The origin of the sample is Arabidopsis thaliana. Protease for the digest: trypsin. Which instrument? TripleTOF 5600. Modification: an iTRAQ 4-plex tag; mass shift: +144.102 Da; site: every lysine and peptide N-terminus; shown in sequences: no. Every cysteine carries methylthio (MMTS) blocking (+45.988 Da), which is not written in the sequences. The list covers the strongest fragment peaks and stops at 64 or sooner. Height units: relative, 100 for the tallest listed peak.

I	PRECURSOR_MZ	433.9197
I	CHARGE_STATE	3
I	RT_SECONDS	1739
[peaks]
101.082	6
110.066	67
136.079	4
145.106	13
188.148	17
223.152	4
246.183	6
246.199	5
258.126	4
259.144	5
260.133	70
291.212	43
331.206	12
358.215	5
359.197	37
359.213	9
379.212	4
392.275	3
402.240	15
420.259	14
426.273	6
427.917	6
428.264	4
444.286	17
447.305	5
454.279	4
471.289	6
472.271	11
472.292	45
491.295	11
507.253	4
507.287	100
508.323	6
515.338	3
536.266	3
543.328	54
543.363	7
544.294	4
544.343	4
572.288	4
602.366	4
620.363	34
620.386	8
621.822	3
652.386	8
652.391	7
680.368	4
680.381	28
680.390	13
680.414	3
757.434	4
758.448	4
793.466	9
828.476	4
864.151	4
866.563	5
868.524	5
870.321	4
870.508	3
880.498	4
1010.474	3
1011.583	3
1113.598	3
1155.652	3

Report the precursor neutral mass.
Using (m/z − 1.00728) × 3, the mass is 1298.737 Da.

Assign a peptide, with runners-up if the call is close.
DVLAHISEK (secure, 99%)

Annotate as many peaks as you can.
260.13 [b1+], 291.21 [y1+], 331.21 [a2+], 402.24 [y2-H2O+], 420.26 [y2+], 427.92 [prec-H2O+++], 444.29 [a3+], 454.28 [b3-H2O+], 471.29 [y7++], 472.29 [b3+], 507.29 [y3+], 543.33 [b4+], 602.37 [y4-H2O+], 620.36 [y4+], 652.39 [a5+], 680.38 [b5+], 757.43 [y5+], 793.47 [b6+], 828.48 [y6+], 880.50 [b7+]

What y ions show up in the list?
y1, y2, y3, y4, y5, y6 and y7.

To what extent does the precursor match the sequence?
From the calculated m/z, 433.9219, an error of -5.0 ppm follows.

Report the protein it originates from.
Exocyst complex component SEC15B (SEC15B, F4JHH5), residues 649 to 657; the same sequence is also encoded elsewhere (other genes: 2).